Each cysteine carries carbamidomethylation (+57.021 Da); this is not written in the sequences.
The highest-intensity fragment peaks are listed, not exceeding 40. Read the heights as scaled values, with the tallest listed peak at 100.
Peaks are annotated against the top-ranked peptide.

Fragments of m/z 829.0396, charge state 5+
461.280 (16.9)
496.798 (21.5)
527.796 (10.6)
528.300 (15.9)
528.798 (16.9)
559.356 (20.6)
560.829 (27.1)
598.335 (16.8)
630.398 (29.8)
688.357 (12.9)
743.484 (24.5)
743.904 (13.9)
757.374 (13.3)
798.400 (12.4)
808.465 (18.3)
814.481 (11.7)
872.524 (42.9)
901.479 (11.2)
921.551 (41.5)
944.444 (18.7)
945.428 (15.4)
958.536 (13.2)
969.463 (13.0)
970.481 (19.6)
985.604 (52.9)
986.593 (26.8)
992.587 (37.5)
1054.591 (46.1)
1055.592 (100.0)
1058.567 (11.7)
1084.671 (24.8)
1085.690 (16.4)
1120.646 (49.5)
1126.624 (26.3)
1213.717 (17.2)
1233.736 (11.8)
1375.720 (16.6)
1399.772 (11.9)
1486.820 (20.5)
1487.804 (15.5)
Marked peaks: 461.28 [b(8)^2] | 496.80 [b(9)^2] | 559.36 [y(5)] | 560.83 [b(10)^2] | 598.34 [b(5)] | 630.40 [y(6)] | 743.48 [y(7)] | 743.90 [y(14)^2] | 808.47 [b(7)] | 872.52 [y(8)] | 901.48 [y(17)^2] | 921.55 [b(8)] | 985.60 [y(9)] | 992.59 [b(9)] | 1084.67 [y(10)] | 1120.65 [b(10)] | 1213.72 [y(11)] | 1233.74 [b(11)] | 1399.77 [y(13)] | 1486.82 [y(14)]
Top candidate: AQELRPLLAQIYNESGKAEDLDSLSDAEVLELAGNLKK (90%)
Modified residues: none
Formula: C180H298N48O63
Monoisotopic mass: 4140.1590 Da
Precursor mass error: +0.6 ppm
Taxon: Cupriavidus metallidurans
Neutral mass: 4140.162 Da
Residues the ladder does not order: A1-R5, P6-L7, Y12-L21, D22-L24, D26-A27, G34-K38

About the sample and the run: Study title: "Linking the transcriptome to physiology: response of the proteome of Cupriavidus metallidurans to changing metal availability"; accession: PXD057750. Source species: Cupriavidus metallidurans CH34. Experimental condition: medium: Tris-buffered mineral salt medium with sodium gluconate. Enzymatic digestion was performed using trypsin. Which instrument and fragmentation? Orbitrap Exploris 480 and HCD.